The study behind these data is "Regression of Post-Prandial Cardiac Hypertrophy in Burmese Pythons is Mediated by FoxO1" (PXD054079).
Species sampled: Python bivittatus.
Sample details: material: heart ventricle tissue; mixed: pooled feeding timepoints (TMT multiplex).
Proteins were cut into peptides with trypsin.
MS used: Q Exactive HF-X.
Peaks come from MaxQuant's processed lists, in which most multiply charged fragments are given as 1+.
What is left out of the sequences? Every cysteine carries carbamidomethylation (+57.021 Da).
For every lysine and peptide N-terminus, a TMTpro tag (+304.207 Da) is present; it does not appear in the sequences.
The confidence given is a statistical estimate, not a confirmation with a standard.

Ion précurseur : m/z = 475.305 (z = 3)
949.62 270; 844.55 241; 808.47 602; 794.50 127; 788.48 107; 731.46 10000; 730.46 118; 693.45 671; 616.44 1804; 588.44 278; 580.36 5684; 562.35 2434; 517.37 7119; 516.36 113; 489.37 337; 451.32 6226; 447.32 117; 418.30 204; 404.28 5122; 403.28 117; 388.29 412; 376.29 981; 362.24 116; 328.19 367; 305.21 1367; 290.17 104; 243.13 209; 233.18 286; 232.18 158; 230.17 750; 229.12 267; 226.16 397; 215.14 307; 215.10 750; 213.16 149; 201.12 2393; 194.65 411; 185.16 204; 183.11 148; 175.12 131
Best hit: VLVDIEK (prob. 99%)
Mods: only the fixed ones | Molecular formula: C53[13C]14H116N10[15N]4O18 | Theoretical neutral mass: 1422.8943 Da | Intensity explained: 93% | Cleavages seen: 6 of 6 | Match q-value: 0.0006 | From protein: Alpha-1,4 glucan phosphorylase (PYGM, A0A9F5J0H7) | Species: Python bivittatus | Residues whose order the peaks leave open: none
Marked peaks: 731.46: b(4), 517.37: b(2), 451.32: y(1), 580.36: y(2), 404.28: b(1), 562.35: y(2)-H2O, 201.12: int DI-CO, 616.44: b(3), 305.21: cleaved tag, 376.29: a(1), 215.10: int VD, 693.45: y(3), 808.47: y(4), 226.16: y(1)++, 328.19: int LVD, 489.37: a(2), 215.14: int IE-CO, 588.44: a(3), 229.12: int DI, 844.55: b(5), 243.13: int IE, 185.16: int LV-CO, 213.16: int LV